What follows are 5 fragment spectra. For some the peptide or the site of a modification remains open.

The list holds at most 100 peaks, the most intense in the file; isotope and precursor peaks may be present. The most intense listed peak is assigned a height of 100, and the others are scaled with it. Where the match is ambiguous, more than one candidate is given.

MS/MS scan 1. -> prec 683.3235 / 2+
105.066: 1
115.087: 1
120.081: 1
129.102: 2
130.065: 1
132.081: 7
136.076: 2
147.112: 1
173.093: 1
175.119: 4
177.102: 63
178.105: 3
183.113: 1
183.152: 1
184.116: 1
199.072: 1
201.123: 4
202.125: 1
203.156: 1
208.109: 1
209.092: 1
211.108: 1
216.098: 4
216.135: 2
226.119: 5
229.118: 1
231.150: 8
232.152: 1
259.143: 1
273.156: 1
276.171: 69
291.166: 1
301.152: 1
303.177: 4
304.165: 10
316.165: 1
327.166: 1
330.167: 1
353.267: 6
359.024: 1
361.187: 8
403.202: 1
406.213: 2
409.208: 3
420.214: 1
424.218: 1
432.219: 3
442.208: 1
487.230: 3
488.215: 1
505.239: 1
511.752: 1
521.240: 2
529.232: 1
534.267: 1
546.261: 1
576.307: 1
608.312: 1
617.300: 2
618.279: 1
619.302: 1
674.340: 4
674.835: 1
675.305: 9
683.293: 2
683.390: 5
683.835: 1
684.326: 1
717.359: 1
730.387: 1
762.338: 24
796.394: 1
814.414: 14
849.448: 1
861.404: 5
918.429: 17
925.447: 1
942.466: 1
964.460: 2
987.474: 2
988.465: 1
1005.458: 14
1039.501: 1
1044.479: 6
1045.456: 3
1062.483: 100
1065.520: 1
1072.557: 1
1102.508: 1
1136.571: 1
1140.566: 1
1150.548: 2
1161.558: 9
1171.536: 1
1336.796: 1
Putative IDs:
#1 [Carbamidomethyl]-FVGSGVSGGEEGAR (85%)
Calculated monoisotopic mass: 1364.6321 Da
Interpreted peaks: y1 175.119, y3 303.177, y4 432.219, y6 618.279, y7 675.305, y8 762.338, y9 861.404, y10 918.429, y11 1005.458, y12 1062.483, y13 1161.558, b2 304.165, b3 361.187, b5 505.239, y12-H2O 1044.479, b5-H2O 487.230, b11-H2O 1045.456, a1 177.102, a2 276.171, internal-VGSG 301.152, imm(F) 120.081, a1 M+1 178.105

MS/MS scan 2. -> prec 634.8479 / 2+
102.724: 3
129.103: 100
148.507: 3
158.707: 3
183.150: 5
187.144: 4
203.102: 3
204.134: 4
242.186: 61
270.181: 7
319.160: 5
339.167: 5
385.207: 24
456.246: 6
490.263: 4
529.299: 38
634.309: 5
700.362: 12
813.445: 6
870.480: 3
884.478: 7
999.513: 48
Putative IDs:
#1 [Carbamidomethyl]-VIDALGNPIDGK (70%)
Interpreted peaks: y2 204.134, y3 319.160, y5 529.299, y7 700.362, y8 813.445, y9 884.478, y10 999.513, b2 270.181, b3 385.207, b4 456.246, a1 129.103, a2 242.186

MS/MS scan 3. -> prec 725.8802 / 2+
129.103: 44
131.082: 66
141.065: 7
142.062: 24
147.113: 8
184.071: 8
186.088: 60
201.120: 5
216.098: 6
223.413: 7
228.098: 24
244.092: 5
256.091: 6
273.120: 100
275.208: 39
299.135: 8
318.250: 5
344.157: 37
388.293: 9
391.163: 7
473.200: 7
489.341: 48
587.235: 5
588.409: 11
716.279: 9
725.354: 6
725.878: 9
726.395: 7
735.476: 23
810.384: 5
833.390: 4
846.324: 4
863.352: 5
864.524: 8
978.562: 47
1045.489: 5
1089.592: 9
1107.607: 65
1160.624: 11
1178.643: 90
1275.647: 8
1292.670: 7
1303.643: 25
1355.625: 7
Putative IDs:
#1 [Carbamidomethyl]-TNAENEFVTIKK (70%)
Interpreted peaks: y1 147.113, y2 275.208, y3 388.293, y4 489.341, y5 588.409, y6 735.476, y7 864.524, y8 978.562, y9 1107.607, y10 1178.643, b2 273.120, b3 344.157, b4 473.200, b6 716.279, b7 863.352, y1-H2O 129.103, y9-H2O 1089.592, y10-H2O 1160.624, y11-NH3 1275.647, b2-NH3 256.091, b7-NH3 846.324, a1 131.082, precursor 2+ 725.878, internal-NA 186.088, internal-EN-CO 216.098, internal-EN 244.092, internal-NEF 391.163

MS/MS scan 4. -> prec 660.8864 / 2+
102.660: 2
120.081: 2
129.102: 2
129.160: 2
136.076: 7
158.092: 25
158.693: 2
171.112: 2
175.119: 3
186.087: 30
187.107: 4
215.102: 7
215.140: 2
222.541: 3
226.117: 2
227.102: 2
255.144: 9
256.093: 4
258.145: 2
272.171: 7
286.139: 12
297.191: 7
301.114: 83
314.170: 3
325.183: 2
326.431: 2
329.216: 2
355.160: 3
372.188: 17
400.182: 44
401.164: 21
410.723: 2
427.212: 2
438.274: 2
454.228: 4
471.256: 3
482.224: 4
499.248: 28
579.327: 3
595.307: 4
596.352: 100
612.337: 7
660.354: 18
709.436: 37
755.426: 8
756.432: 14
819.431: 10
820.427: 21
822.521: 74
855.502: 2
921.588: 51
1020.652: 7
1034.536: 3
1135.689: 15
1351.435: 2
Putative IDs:
#1 [Carbamidomethyl]-GADVVLIPAGVPR (65%)
Interpreted peaks: y1 175.119, y2 272.171, y6 596.352, y7 709.436, y8 822.521, y9 921.588, y10 1020.652, y11 1135.689, b2 186.087, b3 301.114, b4 400.182, b5 499.248, b6 612.337, y2-NH3 255.144, y6-NH3 579.327, a2 158.092, a4 372.188, a5 471.256, internal-DV-CO 187.107, internal-DV 215.102, internal-PAG 226.117, internal-ADV 286.139, internal-DVV 314.170

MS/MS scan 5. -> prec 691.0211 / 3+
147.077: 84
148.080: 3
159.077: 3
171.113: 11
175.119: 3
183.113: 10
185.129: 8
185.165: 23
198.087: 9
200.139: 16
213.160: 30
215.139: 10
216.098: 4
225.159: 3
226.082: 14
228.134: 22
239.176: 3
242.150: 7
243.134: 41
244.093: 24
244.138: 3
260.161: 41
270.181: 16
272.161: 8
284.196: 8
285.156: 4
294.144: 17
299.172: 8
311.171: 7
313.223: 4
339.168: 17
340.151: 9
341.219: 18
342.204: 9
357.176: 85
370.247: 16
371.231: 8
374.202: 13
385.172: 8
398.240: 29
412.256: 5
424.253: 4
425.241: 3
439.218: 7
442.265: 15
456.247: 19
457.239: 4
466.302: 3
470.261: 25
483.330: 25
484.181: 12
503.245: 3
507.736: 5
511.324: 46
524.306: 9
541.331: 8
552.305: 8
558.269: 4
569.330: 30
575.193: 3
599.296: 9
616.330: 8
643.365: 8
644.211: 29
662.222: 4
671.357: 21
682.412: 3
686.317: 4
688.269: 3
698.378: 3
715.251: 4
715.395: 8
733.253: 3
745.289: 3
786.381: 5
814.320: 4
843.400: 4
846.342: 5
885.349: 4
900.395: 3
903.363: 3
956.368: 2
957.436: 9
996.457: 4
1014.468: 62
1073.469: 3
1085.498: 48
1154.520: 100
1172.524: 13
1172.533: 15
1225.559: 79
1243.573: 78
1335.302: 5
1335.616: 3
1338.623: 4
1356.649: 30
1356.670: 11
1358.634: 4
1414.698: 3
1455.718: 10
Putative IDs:
#1 IGVAGIC[Carbamidomethyl]N[Deamidated]GGGGASALVIENLQ (99%)
Calculated monoisotopic mass: 2070.0416 Da; From protein: acetyl-CoA C-acetyltransferase (BJF96_g4310, A0A2J8ECN1); Species: Verticillium dahliae
Interpreted peaks: y1 147.077, y2 260.161, y3 374.202, y4 503.245, y5 616.330, y6 715.395, b2 171.113, b3 270.181, b4 341.219, b5 398.240, b6 511.324, b7 671.357, b8 786.381, b9 843.400, b11 957.436, b12 1014.468, b13 1085.498, b14 1172.533, b15 1243.573, b16 1356.649, b17 1455.718, y2-H2O 242.150, y2-NH3 243.134, y3-NH3 357.176, y5-NH3 599.296, y6-NH3 698.378, b12-H2O 996.457, b14-H2O 1154.520, b15-H2O 1225.559, a4 313.223, a5 370.247, a6 483.330, internal-AS 159.077, internal-AL 185.129, internal-LV-CO 185.165, internal-GAS-H2O 198.087, internal-NL-CO 200.139, internal-LV 213.160, internal-GAS 216.098, internal-EN-H2O 226.082, internal-NL 228.134, internal-EN 244.093, internal-SAL 272.161, internal-ALV 284.196, internal-GVAG 285.156, internal-VIE 342.204, internal-SALV 371.231, internal-VIEN 456.247, internal-IENL 470.261, y1 M+1 148.080, y2-NH3 M+1 244.138

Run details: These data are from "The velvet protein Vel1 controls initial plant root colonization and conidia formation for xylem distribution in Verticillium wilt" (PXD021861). The sample was sourced from Verticillium dahliae JR2. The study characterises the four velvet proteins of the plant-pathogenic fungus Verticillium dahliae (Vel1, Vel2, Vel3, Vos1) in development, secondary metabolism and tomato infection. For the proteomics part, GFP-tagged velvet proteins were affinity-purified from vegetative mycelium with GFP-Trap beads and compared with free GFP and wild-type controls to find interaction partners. The protein sample was treated with trypsin for digestion. Mass spectrometer: Q Exactive HF. Fragments with a clear isotope pattern were recalculated as singly charged ions.